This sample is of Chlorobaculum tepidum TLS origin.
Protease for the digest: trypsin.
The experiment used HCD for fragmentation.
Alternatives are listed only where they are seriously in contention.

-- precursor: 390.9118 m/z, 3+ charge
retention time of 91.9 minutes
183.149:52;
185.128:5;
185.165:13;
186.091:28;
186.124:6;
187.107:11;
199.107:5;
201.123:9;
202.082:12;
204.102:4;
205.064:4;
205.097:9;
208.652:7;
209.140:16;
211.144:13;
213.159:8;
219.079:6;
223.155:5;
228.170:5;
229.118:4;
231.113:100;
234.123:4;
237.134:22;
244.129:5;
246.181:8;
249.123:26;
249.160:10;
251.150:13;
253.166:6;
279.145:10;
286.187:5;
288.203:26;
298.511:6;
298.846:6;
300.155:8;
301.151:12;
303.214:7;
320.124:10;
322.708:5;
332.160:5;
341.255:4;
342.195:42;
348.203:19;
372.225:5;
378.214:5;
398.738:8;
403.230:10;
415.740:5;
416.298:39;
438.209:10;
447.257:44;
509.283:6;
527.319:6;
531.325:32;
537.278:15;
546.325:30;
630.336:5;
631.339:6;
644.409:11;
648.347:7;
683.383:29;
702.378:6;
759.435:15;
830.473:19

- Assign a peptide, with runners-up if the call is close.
  KVLADLDLRK - confident

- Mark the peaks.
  {"y2": 303.214, "y3": 416.298, "y3++": 208.652, "y4": 531.325, "y5": 644.409, "y5++": 322.708, "y6": 759.435, "y7": 830.473, "y7++": 415.740, "b2": 228.170, "b3": 341.255, "b5": 527.319, "y2-NH3": 286.187, "b2-NH3": 211.144}

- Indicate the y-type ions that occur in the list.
  y2, y3, y4, y5, y6 and y7.

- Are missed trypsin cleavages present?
  Yes; the enzyme missed 2, after K1 and R9.